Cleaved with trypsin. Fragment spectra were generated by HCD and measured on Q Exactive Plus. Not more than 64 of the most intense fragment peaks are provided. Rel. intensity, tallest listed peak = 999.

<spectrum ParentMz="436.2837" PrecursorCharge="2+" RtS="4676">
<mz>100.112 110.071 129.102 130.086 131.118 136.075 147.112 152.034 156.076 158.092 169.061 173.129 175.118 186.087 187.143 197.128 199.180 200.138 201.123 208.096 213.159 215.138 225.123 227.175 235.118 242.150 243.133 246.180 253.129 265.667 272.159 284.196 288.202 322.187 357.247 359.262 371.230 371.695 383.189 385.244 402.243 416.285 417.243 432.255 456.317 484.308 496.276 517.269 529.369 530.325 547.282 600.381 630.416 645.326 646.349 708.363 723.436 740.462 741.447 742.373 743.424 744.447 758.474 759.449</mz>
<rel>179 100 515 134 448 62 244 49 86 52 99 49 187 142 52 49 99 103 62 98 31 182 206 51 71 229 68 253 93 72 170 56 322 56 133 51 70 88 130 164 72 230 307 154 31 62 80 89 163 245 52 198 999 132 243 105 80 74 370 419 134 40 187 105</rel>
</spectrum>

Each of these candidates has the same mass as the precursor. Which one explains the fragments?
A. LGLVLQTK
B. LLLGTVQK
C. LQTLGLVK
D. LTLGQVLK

C - LQTLGLVK. Tally of matched b and y ions: 3 for A, 3 for B, 8 for C and 5 for D.

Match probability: 99%
Peak labels: {"y1-H2O": 129.102, "y1-NH3": 130.086, "y1": 147.112, "b2-NH3": 225.123, "b2": 242.150, "y2": 246.180, "internal-TLG": 272.159, "internal-LGL": 284.196, "y3": 359.262, "y7-NH3(2+)": 371.230, "internal-TLGL": 385.244, "y4": 416.285, "b5-NH3": 496.276, "y5": 529.369, "y6": 630.416, "y7-H2O": 740.462, "y7-NH3": 741.447, "y7": 758.474}